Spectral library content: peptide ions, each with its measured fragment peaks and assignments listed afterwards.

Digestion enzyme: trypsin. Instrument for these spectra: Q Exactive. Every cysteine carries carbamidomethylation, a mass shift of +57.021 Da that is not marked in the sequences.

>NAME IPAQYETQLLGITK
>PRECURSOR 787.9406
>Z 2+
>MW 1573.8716
MZ	I	ion
120.081	0.817
129.102	1.000	y(1)-H2O
136.075	0.429	imm Y
141.102	0.194
147.112	0.451	y(1)
169.096	0.385
171.112	0.192
175.119	0.157
183.149	0.636	a(2)
199.180	0.689
211.143	0.536	b(2)
219.147	0.180
226.117	0.138
227.174	0.879
228.132	0.136
244.164	0.149
247.143	0.140
248.159	0.574	y(2)
268.164	0.147
297.155	0.677	internal-PAQ
326.243	0.180
410.236	0.123	b(4)
418.264	0.417	y(4)
531.349	0.157	y(5)
579.323	0.792
643.321	0.774
731.395	0.518	y(13)²⁺
749.433	0.187
836.458	0.365
858.419	0.316
873.536	0.162	y(8)
900.454	0.206
932.447	0.460
1002.467	0.448
1044.528	0.196	b(9)
1045.528	0.216	b(9) M+1
1102.540	0.456
1165.647	0.580	y(10)
1248.616	0.148
1364.742	0.402	y(12)
$$$$
Confidence: 99%

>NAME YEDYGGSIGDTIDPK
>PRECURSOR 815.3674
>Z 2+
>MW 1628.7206
MZ	I	ion
129.102	0.210	y(1)-H2O
130.086	0.039	y(1)-NH3
136.076	1.000	imm Y
147.112	0.109	y(1)
175.119	0.044
187.144	0.040
197.128	0.041
202.086	0.099
226.155	0.133	y(2)-H2O
230.113	0.094
244.165	0.923	y(2)
245.075	0.046	internal-ED
251.102	0.153
265.118	0.565	a(2)
278.114	0.038	internal-YGG
293.113	0.383	b(2)
313.151	0.040
347.133	0.069
359.191	0.089	y(3)
408.140	0.605	b(3)
476.282	0.115
502.215	0.052
570.268	0.042
573.328	0.052	y(5)
615.296	0.079
745.370	0.264	y(7)
759.345	0.043
806.436	0.100
842.509	0.284
943.579	0.145
945.490	0.052	y(9)
1002.513	0.088	y(10)
1058.583	0.231
1059.532	0.346	y(11)
1144.596	0.041
1169.616	0.049
1186.632	0.155
1222.595	0.091	y(12)
1337.618	0.050	y(13)
1400.782	0.088
$$$$
Confidence: 99%